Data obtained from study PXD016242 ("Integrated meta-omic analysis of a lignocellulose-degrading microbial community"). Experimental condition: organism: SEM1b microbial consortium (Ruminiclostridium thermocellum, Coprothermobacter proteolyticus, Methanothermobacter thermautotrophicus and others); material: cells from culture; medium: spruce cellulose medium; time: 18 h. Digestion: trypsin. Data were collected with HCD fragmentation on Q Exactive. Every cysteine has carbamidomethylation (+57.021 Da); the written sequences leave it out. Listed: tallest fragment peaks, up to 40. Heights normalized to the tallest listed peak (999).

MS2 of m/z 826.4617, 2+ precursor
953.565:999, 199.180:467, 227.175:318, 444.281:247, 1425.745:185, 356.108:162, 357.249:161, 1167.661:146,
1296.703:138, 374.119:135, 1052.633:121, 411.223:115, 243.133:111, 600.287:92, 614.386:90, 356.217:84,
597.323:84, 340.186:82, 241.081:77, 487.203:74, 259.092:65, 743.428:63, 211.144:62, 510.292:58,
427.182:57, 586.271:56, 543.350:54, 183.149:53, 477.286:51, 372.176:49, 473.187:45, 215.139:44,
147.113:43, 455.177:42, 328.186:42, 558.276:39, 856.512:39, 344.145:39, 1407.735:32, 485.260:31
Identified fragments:
- y1, 147.113
- int(PL-CO), 183.149
- a2, 199.180
- int(PL), 211.144
- int(LE-CO), 215.139
- b2, 227.175
- int(EE-H2O), 241.081
- int(LE), 243.133
- int(EE), 259.092
- int(PLE), 340.186
- int(EDV), 344.145
- int(EED-H2O), 356.108
- b3, 356.217
- y3, 357.249
- int(LEE), 372.176
- int(EED), 374.119
- int(PLEA), 411.223
- y4, 444.281
- int(EEDV), 473.187
- y9²⁺, 477.286
- b4, 485.260
- int(LEED), 487.203
- int(PLEAV), 510.292
- y5, 543.350
- int(PLEAVS), 597.323
- b5, 600.287
- y6, 614.386
- y7, 743.428
- y8, 856.512
- y9, 953.565
- y10, 1052.633
- y11, 1167.661
- y12, 1296.703
- y13-H2O, 1407.735
- y13, 1425.745
Call: LLEEDVPLEAVSPLK (confidence 0.99)
Calculated monoisotopic mass: 1650.9080 Da
Error: +0.5 ppm
Share of listed intensity explained: 95%
Backbone bonds with an ion: 12 of 14
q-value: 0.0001
Source protein: Methyl-coenzyme M reductase II subunit beta (mrtB, P21111)
Order not shown by the fragments: P13-L14